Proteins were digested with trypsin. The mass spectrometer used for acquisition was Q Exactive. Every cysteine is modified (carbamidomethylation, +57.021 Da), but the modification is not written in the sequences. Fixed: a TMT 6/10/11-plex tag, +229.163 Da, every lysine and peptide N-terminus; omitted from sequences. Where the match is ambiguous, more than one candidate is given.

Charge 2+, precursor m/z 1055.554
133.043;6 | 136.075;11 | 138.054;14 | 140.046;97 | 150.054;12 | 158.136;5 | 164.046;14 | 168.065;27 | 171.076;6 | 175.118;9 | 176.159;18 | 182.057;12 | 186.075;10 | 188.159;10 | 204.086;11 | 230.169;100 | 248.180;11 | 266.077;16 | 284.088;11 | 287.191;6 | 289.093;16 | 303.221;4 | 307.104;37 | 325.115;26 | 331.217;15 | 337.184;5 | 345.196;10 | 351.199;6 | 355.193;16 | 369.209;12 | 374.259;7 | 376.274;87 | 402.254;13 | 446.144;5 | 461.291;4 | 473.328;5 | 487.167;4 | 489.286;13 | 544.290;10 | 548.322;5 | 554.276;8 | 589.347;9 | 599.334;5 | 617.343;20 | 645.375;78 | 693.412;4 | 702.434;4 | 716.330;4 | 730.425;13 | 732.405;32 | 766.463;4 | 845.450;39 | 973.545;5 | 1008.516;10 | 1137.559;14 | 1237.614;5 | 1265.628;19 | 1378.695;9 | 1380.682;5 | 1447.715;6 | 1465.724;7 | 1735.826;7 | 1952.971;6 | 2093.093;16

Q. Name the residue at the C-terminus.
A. That is lysine (K).

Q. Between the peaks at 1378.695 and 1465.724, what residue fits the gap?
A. Peak-to-peak difference 87.029; matches serine (S), residue mass 87.032.

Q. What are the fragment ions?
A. 376.274 = y1 +K, 548.322 = y3 +GD, 645.375 = y4 +P, 732.405 = y5 +S, 973.545 = y7 +QL, 1380.682 = y10 +DYE, 331.217 = b1 +T, 402.254 = b2 +A, 489.286 = b3 +S, 617.343 = b4 +Q, 730.425 = b5 +L, 845.450 = b6 +D, 1008.516 = b7 +Y, 1137.559 = b8 +E, 1378.695 = b10 +QL, 1465.724 = b11 +S, 599.334 = b4-H2O, 1447.715 = b11-H2O, 303.221 = a1, 374.259 = a2, 461.291 = a3, 589.347 = a4, 702.434 = a5, 136.075 = imm. Y, 230.169 = intact tag

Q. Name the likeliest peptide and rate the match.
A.
- TASQLDYEQLSPGDK | 99%

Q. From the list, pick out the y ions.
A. y1, y3, y4, y5, y7 and y10.